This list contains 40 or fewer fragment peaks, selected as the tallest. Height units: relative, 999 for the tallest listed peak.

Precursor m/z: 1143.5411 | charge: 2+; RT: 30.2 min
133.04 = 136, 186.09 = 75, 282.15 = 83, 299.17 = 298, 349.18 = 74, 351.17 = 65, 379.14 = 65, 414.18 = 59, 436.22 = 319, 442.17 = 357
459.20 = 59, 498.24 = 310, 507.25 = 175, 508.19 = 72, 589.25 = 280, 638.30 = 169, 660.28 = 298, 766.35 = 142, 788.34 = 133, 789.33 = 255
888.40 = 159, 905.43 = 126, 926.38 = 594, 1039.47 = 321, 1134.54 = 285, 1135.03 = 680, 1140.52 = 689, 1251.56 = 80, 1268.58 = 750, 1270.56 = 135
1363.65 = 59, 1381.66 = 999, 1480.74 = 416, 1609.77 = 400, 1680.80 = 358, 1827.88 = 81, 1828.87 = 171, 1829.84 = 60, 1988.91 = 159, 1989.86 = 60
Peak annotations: 349.18 [y3]; 436.22 [y4]; 507.25 [y5]; 638.30 [y6]; 766.35 [y7]; 926.38 [y8]; 1039.47 [y9]; 1140.52 [y10]; 1268.58 [y11]; 1381.66 [y12]; 1480.74 [y13]; 1609.77 [y14]; 1680.80 [y15]; 1827.88 [y16]; 186.09 [b2]; 299.17 [b3]; 459.20 [b4]; 905.43 [b8]; 1251.56 [y11-17]; 1363.65 [y12-18]; 282.15 [b3-17]; 442.17 [b4-17]; 589.25 [b5-17]; 660.28 [b6-17]; 788.34 [b7-18]; 789.33 [b7-17]; 888.40 [b8-17]; 1134.54 [precursor-18^2+]; 1135.03 [precursor-17^2+]; 379.14 [internal C[Carbamidomethyl]FA]; 508.19 [internal C[Carbamidomethyl]FAE]; 133.04 [immonium C(cam)]; 1828.87 [y16 M+1]
Sequences that fit:
1) QGLC[Carbamidomethyl]FAEVLQTIC[Carbamidomethyl]QMASSSR (prob. 0.99)
Mods: carbamidomethylation on C4 and carbamidomethylation on C13; Molecular formula: C94H156N28O32S3; Matched intensity: 92%; Observed mass: 2285.068 Da; Residues the ladder does not order: Q1-G2, S18-R20

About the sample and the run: Sample source (organism): Homo sapiens. Conditions of this sample: strain: HEK293T; material: recombinant protein purified from conditioned medium; genotype: POGLUT2 and POGLUT3 double knockout; protein: FBN2 C-terminal fragment. The digesting enzyme was trypsin. Measured on Q Exactive (HCD).